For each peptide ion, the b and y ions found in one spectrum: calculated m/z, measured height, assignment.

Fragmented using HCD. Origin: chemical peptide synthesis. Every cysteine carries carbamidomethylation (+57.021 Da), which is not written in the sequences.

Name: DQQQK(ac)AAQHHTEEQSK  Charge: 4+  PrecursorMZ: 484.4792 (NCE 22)
244.0928 | 30 <b2>
335.6614 | 10 <b5²⁺>
361.1718 | 2 <y6²⁺>
371.1799 | 4 <b6²⁺>
372.1514 | 5 <b3>
398.8548 | 2 <y10³⁺>
406.6985 | 1 <b7²⁺>
422.5338 | 4 <y11³⁺>
429.7012 | 1 <y7²⁺>
479.2357 | 20 <y12³⁺>
491.2460 | 2 <y4>
498.2307 | 5 <y8²⁺>
500.2100 | 5 <b4>
521.9219 | 30 <y13³⁺>
562.2599 | 7 <y9²⁺>
564.6080 | 100 <y14³⁺>
567.9240 | 1 <b14³⁺>
597.7785 | 26 <y10²⁺>
633.2971 | 24 <y11²⁺>
670.3155 | 5 <b5>
718.3499 | 4 <y12²⁺>
721.3363 | 2 <y6>
741.3526 | 1 <b6>
782.3792 | 1 <y13²⁺>
787.3531 | 1 <b13²⁺>

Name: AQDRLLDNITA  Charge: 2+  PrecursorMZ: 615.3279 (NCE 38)
191.1026 | 50 <y2>
200.1030 | 8 <b2>
406.7167 | 4 <b7²⁺>
463.7382 | 5 <b8²⁺>
471.2310 | 8 <b4>
520.2802 | 3 <b9²⁺>
570.8040 | 2 <b10²⁺>
584.3151 | 7 <b5>
697.3992 | 11 <b6>
812.4261 | 60 <b7>
926.4690 | 100 <b8>
1030.5527 | 2 <y9>
1039.5531 | 11 <b9>

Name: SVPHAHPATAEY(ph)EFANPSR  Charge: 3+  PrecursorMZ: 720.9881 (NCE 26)
175.1190 | 1 <y1>
187.1077 | 15 <b2>
346.1797 | 4 <y6²⁺>
359.2037 | 25 <y3>
399.2063 | 1 <b8²⁺>
449.7301 | 5 <b9²⁺>
473.2467 | 20 <y4>
485.2487 | 1 <b10²⁺>
544.2838 | 21 <y5>
549.7700 | 7 <b11²⁺>
596.7372 | 5 <y9²⁺>
629.3154 | 11 <b6>
632.2557 | 5 <y10²⁺>
671.2848 | 8 <b12²⁺>
682.7795 | 3 <y11²⁺>
691.3522 | 19 <y6>
735.8061 | 16 <b13²⁺>
766.8245 | 20 <y13²⁺>
797.4053 | 1 <b8>
809.3403 | 9 <b14²⁺>
820.3948 | 12 <y7>
835.3539 | 5 <y14²⁺>
844.8589 | 7 <b15²⁺>
870.8725 | 7 <y15²⁺>
901.8803 | 5 <b16²⁺>
939.4020 | 9 <y16²⁺>
969.4901 | 3 <b10>
987.9283 | 100 <y17²⁺>
1063.4244 | 12 <y8>
1192.4670 | 8 <y9>
1263.5042 | 4 <y10>
1364.5519 | 3 <y11>